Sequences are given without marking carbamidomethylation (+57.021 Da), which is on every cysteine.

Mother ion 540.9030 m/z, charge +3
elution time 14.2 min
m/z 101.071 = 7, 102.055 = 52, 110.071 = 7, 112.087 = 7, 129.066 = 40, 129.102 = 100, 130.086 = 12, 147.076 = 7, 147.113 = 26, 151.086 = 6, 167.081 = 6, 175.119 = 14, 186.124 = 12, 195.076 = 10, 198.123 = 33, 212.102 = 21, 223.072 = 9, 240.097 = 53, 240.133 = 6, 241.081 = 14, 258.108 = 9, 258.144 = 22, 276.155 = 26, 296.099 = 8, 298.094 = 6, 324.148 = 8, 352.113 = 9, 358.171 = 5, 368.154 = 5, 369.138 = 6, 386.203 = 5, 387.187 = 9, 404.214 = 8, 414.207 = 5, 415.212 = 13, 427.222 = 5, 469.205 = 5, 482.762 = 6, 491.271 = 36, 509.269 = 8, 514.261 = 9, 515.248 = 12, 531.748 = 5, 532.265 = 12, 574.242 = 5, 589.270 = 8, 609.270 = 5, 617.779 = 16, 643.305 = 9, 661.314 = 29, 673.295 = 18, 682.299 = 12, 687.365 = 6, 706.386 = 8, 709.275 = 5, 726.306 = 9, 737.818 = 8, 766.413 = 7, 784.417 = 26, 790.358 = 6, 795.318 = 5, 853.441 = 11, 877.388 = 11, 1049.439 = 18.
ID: EQEGKGDSEEQQEK
Confidence in the match: confident, 99%
Monoisotopic mass: 1619.6911 Da
Share of listed intensity explained: 61%
Backbone bonds with an ion: 11 of 13
Protein match: AT-rich interactive domain-containing protein 1B (ARID1B, Q8NFD5)
Organism: Homo sapiens
Order not shown by the fragments: E1-Q2, G6-D7
Fragment annotation: 147.11 -> y1, 276.16 -> y2, 404.21 -> y3, 532.27 -> y4, 661.31 -> y5, 790.36 -> y6, 877.39 -> y7, 1049.44 -> y9, 589.27 -> y10++, 617.78 -> y11++, 682.30 -> y12++, 258.11 -> b2, 129.10 -> y1-H2O, 130.09 -> y1-NH3, 258.14 -> y2-H2O, 386.20 -> y3-H2O, 387.19 -> y3-NH3, 514.26 -> y4-H2O, 515.25 -> y4-NH3, 643.31 -> y5-H2O, 609.27 -> y11-NH3++, 673.30 -> y12-H2O++, 737.82 -> y13-NH3++, 240.10 -> b2-H2O, 241.08 -> b2-NH3, 369.14 -> b3-H2O, 726.31 -> b7-H2O, 102.06 -> a1, 186.12 -> internal-GK, 358.17 -> internal-GKGD, 101.07 -> Q immonium

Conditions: Sampled organism(s): Homo sapiens. Sample conditions: material: cell line; strain: TYKNUCP. Digestion: trypsin. Fragmentation type: HCD.